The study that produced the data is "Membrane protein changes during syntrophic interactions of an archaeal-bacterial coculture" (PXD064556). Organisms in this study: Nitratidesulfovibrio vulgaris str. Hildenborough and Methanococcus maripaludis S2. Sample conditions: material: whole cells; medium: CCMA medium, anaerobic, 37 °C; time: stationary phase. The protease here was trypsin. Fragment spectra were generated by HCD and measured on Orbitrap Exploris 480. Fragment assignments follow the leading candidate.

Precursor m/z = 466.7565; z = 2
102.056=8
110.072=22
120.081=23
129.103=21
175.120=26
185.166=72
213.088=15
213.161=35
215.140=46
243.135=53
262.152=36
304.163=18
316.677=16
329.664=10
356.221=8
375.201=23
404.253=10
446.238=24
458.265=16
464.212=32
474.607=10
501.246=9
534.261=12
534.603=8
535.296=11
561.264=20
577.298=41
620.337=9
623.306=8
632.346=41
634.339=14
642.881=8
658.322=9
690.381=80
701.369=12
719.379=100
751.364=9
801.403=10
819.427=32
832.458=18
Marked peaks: 175.120 y1, 262.152 y2, 464.212 y4, 577.298 y5, 690.381 y6, 819.427 y7, 243.135 b2, 356.221 b3, 215.140 a2, 102.056 E immonium
Peptide candidates:
* IEIISDSR (confidence 0.99)
Modifications: none; Calculated mass: 931.4975 Da; Cleavages seen: 6 of 7; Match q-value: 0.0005; Protein's organism: Nitratidesulfovibrio vulgaris; Order not fixed by the main ion series: S5-D6
Probably co-isolated: VGVTHVELHTGHFADAPDAAER/5 at m/z 466.63, with 304.163 y2, 375.201 y3, 446.238 y4, 561.264 y5, 658.322 y6